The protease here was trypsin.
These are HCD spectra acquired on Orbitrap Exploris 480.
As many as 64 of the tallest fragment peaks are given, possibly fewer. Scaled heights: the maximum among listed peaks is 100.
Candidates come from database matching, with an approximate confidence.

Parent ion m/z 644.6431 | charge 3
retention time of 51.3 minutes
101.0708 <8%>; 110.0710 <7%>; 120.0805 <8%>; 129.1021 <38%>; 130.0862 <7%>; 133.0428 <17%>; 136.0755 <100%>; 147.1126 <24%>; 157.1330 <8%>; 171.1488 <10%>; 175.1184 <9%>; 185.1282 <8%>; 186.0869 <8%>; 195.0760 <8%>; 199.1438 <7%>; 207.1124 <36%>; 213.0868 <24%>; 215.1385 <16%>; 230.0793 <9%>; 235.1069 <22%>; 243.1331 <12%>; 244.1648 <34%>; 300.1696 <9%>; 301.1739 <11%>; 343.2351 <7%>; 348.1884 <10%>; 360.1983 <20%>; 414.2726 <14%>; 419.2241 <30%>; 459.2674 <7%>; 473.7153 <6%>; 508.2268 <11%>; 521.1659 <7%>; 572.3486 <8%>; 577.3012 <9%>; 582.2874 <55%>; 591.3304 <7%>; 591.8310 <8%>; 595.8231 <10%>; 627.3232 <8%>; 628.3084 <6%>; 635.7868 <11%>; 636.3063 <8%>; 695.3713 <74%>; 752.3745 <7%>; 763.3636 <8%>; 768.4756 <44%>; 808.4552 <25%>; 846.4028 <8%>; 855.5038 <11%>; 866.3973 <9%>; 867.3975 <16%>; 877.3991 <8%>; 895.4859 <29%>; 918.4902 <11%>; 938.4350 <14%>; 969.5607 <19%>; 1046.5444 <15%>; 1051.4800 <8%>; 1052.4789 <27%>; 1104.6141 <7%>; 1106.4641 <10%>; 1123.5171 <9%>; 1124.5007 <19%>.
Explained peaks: [(147.1126, "y(1) +K"), (419.2241, "y(5)"), (582.2874, "y(6) +Y"), (695.3713, "y(7) +L"), (348.1884, "y(7)^2+"), (808.4552, "y(8) +I"), (895.4859, "y(9) +S"), (577.3012, "b(5)"), (763.3636, "b(7) +AD"), (877.3991, "b(8) +N"), (129.1021, "y(1)-H2O"), (130.0862, "y(1)-NH3"), (1106.4641, "b(10)-H2O"), (133.0428, "C(cam) immonium"), (136.0755, "Y immonium")]
Candidate: YGKEVADNC[+57.0215]SILYGGSAK
Chance of being right: 0.99
Other contenders: none
Mods: carbamidomethylation on C9
Chemical formula: C83H130N22O29S
Error: -1.0 ppm
Intensity explained: 42%
Cleavages seen: 9 of 17
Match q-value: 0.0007
Taxon: Bacteroides intestinalis
Measured neutral mass: 1930.907 Da